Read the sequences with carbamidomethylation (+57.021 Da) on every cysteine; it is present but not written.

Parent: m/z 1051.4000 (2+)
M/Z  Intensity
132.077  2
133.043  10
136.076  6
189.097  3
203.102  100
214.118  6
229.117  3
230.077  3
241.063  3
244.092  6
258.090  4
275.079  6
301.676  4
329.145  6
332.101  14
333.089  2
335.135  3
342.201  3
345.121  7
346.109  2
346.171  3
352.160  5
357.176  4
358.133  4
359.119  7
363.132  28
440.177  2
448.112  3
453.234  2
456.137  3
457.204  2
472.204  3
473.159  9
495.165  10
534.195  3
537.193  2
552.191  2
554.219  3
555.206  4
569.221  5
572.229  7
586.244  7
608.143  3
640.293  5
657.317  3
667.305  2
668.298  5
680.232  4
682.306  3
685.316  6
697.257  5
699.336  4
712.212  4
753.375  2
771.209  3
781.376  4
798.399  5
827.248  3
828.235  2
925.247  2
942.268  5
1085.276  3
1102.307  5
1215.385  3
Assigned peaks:
* 133.043 = immonium C(cam)
* 136.076 = immonium Y
* 203.102 = y2
* 214.118 = b2
* 229.117 = internal DL
* 230.077 = internal ND
* 244.092 = internal DQ
* 258.090 = internal CP
* 275.079 = internal NC
* 329.145 = b3
* 332.101 = internal GNC
* 335.135 = internal YGN
* 342.201 = internal DLL
* 345.121 = y3-H2O
* 357.176 = internal QDL
* 358.133 = internal NDQ
* 359.119 = internal DQD
* 363.132 = y3
* 440.177 = b4-NH3
* 448.112 = internal CDDG
* 457.204 = b4
* 472.204 = internal DQDL
* 473.159 = internal NDQD
* 495.165 = internal CYGN
* 534.195 = y5
* 554.219 = b5-H2O
* 555.206 = b5-NH3
* 572.229 = b5
* 657.317 = a6
* 667.305 = b6-H2O
* 680.232 = y6-NH3
* 685.316 = b6
* 697.257 = y6
* 781.376 = b7-NH3
* 798.399 = b7
Proposed sequence: VNDQDLLCDDGCYGNCPS (secure, 99%)
Mods: only the fixed ones; Elemental formula: C82H124N24O35S3; Cleavages seen: 10 of 17; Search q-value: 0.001; Protein's organism: Mus musculus; Observed mass: 2100.785 Da; Stretches of unproven order: V1-N2, C8-C12, G14-N15, P17-S18

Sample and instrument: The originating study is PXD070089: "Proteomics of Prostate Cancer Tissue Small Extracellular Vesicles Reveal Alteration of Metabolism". This one is from Mus musculus. Experimental condition: material: prostate tissue small extracellular vesicles; extract: ultracentrifugation with iodixanol density cushion. Digestion: trypsin. Acquired on Q Exactive HF with HCD.